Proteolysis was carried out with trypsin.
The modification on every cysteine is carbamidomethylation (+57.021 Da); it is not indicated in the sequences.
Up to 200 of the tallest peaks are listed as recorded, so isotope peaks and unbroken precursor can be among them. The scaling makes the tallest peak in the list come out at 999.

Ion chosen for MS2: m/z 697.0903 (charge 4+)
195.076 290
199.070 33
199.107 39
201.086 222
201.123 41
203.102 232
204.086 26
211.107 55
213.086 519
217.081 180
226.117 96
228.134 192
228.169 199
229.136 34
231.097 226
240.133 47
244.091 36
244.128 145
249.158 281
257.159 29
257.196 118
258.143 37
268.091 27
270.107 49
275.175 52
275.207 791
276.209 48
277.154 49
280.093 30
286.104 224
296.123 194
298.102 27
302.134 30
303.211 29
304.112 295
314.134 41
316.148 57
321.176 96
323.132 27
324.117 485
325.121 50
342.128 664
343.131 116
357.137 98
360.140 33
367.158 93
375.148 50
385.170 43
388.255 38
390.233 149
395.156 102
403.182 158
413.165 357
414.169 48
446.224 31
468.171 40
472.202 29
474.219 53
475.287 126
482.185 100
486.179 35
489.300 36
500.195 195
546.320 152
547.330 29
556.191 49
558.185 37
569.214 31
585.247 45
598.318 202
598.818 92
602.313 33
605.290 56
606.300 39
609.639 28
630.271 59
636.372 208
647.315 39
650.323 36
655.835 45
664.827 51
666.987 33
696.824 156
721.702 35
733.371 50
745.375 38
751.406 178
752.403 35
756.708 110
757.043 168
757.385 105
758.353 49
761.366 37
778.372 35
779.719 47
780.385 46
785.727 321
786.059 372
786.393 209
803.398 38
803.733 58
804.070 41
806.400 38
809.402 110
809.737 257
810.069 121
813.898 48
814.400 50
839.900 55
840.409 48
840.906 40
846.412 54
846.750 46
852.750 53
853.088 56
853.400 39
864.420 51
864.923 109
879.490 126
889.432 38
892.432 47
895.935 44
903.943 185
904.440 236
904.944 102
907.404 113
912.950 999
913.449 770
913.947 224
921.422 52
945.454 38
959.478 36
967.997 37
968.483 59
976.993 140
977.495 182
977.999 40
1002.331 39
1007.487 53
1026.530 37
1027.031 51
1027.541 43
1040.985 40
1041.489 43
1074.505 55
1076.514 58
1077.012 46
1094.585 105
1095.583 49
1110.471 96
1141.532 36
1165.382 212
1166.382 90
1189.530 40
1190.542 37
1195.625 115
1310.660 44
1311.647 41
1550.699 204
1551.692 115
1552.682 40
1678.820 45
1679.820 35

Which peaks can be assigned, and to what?
y2 275.207, y3 390.233, y4 489.300, y5 636.372, y6 751.406, y7 879.490, y9 1094.585, y10 1195.625, y10++ 598.318, y11 1310.660, y11++ 655.835, y14++ 813.898, y15++ 864.420, y16++ 912.950, y17++ 976.993, y18++ 1026.530, y20+++ 756.708, y21+++ 785.727, y22+++ 809.402, y24++++ 664.827, b2 231.097, b3 360.140, y2-H2O 257.196, y11-NH3++ 647.315, y13-H2O++ 761.366, y16-H2O++ 903.943, y16-NH3++ 904.440, y17-H2O++ 967.997, y17-NH3++ 968.483, b2-H2O 213.086, b3-H2O 342.128, b4-H2O 413.165, b5-H2O 500.195, b11-H2O 1141.532, a2 203.102, internal SE-H2O 199.070, internal PT 199.107, internal EA 201.086, internal SE 217.081, internal VK 228.169, internal QD 244.091, internal KD 244.128, internal QK 257.159, internal SSE-H2O 286.104, internal TEA 302.134, internal SSE 304.112, internal SEV 316.148, internal EASS 375.148, internal SSEV 403.182, internal PTSTQD 630.271, y2 iso1 276.209, b3-H2O iso1 343.131, b4-H2O iso1 414.169, y10++ iso1 598.818, y6 iso1 752.403, y20+++ iso1 757.043, y21+++ iso1 786.059, y21+++ iso2 786.393, y22+++ iso1 809.737, y22+++ iso2 810.069, y14++ iso1 814.400, y16-NH3++ iso1 904.944, y16++ iso1 913.449, y16++ iso2 913.947, y17++ iso1 977.495, y17++ iso2 977.999, y18++ iso1 1027.031, y18++ iso2 1027.541, y9 iso1 1095.583

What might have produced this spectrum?
1. ETEASSEVKPTSTQDTSQKDFVDKK, probability 0.99